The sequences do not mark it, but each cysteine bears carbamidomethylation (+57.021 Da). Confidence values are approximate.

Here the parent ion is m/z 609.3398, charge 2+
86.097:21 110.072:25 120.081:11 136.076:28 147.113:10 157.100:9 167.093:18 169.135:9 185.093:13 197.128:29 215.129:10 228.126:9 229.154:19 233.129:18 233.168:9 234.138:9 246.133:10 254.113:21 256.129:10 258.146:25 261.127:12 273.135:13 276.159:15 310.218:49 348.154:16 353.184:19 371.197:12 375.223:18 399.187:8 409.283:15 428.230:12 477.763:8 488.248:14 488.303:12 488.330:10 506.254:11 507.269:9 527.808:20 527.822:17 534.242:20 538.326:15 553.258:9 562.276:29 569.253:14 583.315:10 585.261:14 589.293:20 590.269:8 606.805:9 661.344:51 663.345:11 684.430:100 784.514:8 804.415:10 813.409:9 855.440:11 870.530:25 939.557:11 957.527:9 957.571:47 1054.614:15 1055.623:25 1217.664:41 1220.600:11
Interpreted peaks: 147.113 y1 +K, 276.159 y2 +E, 375.223 y3 +V, 488.303 y4 +I, 684.430 y6 +PV, 870.530 y8 +SV, 957.571 y9 +S, 1054.614 y10 +P, 527.808 y10++, 261.127 b2 +YP, 348.154 b3 +S, 258.146 y2-H2O, 939.557 y9-H2O, 233.129 a2, 409.283 VPVI internal, 538.326 PVIVE internal, 86.097 imm L/I, 136.076 imm Y
Best candidate: YPSSVPVIVEK
Assignment confidence: near certain
PTMs: none; Calculated mass: 1216.6703 Da; Precursor error: -4.3 ppm; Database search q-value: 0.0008; Observed mass: 1216.665 Da; Order not shown by the fragments: S4-V5, P6-V7

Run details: Organism: Schistosoma haematobium. Sample conditions: run type: fraction series; strain: Egyptian strain; extract: OFFGEL fraction, trypsin digest; fraction: 11. The peptides come from proteins digested with trypsin. Spectra were acquired on TripleTOF 5600.